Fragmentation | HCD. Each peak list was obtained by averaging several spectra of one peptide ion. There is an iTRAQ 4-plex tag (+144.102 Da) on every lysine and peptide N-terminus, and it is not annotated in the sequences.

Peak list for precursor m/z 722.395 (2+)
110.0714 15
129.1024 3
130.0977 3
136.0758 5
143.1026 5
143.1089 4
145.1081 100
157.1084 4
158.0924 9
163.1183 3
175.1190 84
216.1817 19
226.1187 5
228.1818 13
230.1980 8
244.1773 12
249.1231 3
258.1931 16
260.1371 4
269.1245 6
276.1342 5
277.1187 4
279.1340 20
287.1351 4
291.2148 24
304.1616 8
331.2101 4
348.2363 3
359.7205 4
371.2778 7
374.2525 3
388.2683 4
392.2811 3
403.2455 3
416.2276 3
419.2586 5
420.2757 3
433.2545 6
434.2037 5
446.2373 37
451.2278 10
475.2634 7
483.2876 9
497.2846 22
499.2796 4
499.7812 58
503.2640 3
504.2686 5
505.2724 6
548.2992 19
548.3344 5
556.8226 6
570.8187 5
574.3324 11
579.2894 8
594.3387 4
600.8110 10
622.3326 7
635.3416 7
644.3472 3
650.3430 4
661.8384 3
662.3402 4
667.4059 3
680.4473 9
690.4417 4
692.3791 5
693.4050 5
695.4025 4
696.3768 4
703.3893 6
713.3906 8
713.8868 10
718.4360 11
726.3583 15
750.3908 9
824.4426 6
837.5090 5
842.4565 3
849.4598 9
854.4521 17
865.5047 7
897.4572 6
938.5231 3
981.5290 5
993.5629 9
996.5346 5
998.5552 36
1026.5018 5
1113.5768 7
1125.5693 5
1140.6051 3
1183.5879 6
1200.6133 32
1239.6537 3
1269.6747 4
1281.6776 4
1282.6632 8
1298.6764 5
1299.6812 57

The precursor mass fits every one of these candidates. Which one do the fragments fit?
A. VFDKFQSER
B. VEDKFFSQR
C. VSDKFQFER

Answer: C, VSDKFQFER.

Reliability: 99%
Assigned peaks:
- 145.11: intact tag
- 157.11: y1-H2O
- 158.09: y1-NH3
- 175.12: y1
- 216.18: a1
- 244.18: b1
- 249.12: internal FE-CO
- 276.13: internal FQ
- 277.12: internal FE
- 287.14: y2-NH3
- 304.16: y2
- 331.21: b2
- 359.72: b4 2+
- 392.28: internal KF-CO
- 420.28: internal KF
- 433.25: b5 2+
- 434.20: y3-NH3
- 446.24: b3
- 451.23: y3
- 475.26: internal SDK
- 497.28: b6 2+
- 499.78: y6 2+
- 548.33: internal KFQ
- 570.82: b7 2+
- 579.29: y4
- 600.81: y8 2+
- 622.33: internal SDKF
- 635.34: b8 2+
- 690.44: a4
- 695.40: internal KFQF
- 713.39: prec-H2O 2+
- 713.89: prec-NH3 2+
- 718.44: b4
- 726.36: y5
- 837.51: a5
- 865.50: b5
- 981.53: y6-NH3
- 993.56: b6
- 998.56: y6
- 1113.58: y7
- 1183.59: y8-NH3
- 1200.61: y8
- 1269.67: b8